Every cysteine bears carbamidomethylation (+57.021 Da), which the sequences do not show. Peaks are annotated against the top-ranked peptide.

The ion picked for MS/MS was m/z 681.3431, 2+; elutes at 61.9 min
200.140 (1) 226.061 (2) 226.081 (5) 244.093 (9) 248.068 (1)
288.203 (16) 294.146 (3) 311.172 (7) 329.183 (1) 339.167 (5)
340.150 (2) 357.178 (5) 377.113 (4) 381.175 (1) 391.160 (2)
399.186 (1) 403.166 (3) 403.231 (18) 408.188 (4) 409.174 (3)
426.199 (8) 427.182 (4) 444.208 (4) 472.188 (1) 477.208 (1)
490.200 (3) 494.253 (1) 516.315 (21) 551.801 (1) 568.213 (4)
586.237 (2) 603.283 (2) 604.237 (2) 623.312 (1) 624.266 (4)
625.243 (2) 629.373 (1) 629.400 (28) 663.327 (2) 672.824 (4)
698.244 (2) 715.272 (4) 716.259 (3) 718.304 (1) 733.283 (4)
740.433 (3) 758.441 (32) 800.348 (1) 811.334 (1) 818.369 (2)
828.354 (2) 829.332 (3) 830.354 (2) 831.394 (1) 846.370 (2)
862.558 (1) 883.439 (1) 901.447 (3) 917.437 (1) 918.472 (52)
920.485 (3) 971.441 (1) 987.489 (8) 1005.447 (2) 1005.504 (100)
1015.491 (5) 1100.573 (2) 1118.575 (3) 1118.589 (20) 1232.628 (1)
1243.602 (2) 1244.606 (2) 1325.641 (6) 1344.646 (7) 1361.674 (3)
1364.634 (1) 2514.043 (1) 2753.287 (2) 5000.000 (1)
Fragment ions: {"y2": 288.203, "y3": 403.231, "y4": 516.315, "y5": 629.400, "y6": 758.441, "y7": 918.472, "y8": 1005.504, "y9": 1118.589, "y10": 1232.628, "b2": 244.093, "b3": 357.178, "b4": 444.208, "b5": 604.237, "b6": 733.283, "b7": 846.370, "y6-H2O": 740.433, "y7-NH3": 901.447, "y8-H2O": 987.489, "y8-H2O++": 494.253, "y9-H2O": 1100.573, "b2-H2O": 226.081, "b3-H2O": 339.167, "b3-NH3": 340.150, "b4-H2O": 426.199, "b4-NH3": 427.182, "b6-H2O": 715.272, "b6-NH3": 716.259, "b7-H2O": 828.354, "a3": 329.183, "a7": 818.369, "p-NH3++": 672.824, "p": 1361.674, "internal SC": 248.068, "internal SCE": 377.113, "internal CEL": 403.166, "internal ISCE": 490.200}
Sequences that fit:
* ENISCELIDLR | 99%
Modifications: only the fixed ones; Intensity explained: 80%; Observed mass: 1360.672 Da; Order taken from the database: L10-R11

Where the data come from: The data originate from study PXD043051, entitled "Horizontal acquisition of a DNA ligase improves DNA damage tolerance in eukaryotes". The sample is from Adineta vaga. Sample details: material: whole animal soluble protein extract. Peptides were generated by digestion with trypsin. For these measurements the instrument was timsTOF Pro.